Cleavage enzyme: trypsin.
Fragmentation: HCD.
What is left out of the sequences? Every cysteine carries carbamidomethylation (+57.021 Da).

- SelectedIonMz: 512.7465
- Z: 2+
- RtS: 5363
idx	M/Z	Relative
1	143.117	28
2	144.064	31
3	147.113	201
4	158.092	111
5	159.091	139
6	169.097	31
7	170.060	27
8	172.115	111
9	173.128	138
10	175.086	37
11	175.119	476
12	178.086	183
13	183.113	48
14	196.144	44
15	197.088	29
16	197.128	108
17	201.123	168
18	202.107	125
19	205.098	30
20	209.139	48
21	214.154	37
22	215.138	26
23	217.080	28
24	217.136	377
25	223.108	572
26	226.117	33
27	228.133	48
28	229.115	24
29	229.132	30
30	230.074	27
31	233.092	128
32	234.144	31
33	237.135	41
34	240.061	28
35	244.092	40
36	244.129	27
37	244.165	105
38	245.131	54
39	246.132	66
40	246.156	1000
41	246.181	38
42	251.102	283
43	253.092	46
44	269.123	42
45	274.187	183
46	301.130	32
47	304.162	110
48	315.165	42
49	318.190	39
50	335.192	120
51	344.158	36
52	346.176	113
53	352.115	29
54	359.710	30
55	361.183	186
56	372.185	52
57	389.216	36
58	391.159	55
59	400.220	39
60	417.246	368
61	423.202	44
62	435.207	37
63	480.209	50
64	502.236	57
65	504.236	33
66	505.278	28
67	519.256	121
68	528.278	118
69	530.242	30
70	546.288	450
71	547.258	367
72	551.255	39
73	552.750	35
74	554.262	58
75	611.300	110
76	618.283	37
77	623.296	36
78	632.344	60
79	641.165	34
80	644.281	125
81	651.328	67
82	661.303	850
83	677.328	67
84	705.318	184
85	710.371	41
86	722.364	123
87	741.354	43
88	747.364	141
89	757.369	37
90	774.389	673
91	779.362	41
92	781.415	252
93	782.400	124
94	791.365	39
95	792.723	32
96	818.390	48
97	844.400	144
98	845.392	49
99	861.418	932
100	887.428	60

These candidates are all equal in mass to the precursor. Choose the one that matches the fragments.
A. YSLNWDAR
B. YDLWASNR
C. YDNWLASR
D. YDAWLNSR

It is A, YSLNWDAR. Matched b and y ions by option: 8 for A, 2 for B, 3 for C and 2 for D.

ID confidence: secure
Labelled peaks:
mz,ion
158.09,y1-NH3
159.09,Imm-W
173.13,internal SL-CO
175.12,y1
183.11,internal SL-H2O
201.12,internal SL
223.11,a2
228.13,internal LN
229.13,y2-NH3
233.09,b2-H2O
246.16,y2
251.10,b2
301.13,internal NW
315.17,internal SLN
344.16,y3-NH3
346.18,b3-H2O
361.18,y3
504.24,parent-NH3^2
547.26,y4
644.28,y5-NH3
661.30,y5
774.39,y6
844.40,y7-NH3
861.42,y7
Another precursor seems to contribute: KDQFLDNMELER, 3+, precursor 513.25. Ions: b2 244.13, y2 304.16, b3 372.19, y3 417.25, b4 519.26, y4 546.29, y5 677.33, b6 747.36, y6 791.37